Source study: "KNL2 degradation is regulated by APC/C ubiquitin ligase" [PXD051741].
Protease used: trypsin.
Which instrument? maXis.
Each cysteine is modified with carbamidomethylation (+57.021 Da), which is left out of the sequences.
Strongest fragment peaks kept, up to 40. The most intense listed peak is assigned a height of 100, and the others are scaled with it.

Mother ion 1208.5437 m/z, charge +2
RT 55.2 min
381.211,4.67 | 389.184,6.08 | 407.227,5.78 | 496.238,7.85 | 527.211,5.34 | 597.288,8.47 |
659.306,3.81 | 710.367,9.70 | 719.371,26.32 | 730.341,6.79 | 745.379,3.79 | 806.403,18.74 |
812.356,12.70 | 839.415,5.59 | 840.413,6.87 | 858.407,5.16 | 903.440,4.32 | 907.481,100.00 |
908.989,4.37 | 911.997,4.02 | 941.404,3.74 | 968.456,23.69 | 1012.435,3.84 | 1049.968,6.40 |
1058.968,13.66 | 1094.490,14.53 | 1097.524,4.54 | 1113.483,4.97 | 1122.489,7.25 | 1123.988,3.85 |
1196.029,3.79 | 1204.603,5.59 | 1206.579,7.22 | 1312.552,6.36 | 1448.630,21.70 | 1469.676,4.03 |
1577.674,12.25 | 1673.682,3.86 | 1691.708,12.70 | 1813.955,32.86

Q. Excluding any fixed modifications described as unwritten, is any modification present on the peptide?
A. No.

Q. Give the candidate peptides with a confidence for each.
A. DLPAAELEEPFCWQAYDYAK
Estimated confidence: 99%

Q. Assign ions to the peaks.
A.
968.456  b9
1448.630  y11
1094.490  y18²⁺
1577.674  y12
710.367  b7
597.288  b6
496.238  y4
730.341  y6
839.415  b8
858.407  y7
381.211  y3
659.306  y5

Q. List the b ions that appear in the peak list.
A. b6, b7, b8 and b9.

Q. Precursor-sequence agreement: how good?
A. m/z calculated: 1208.5437. Resulting error: 0.0 ppm.

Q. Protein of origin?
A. AP-5 complex subunit mu (AP5M, Q8W0Z6), residues 538 to 557 (shared; other genes: 4).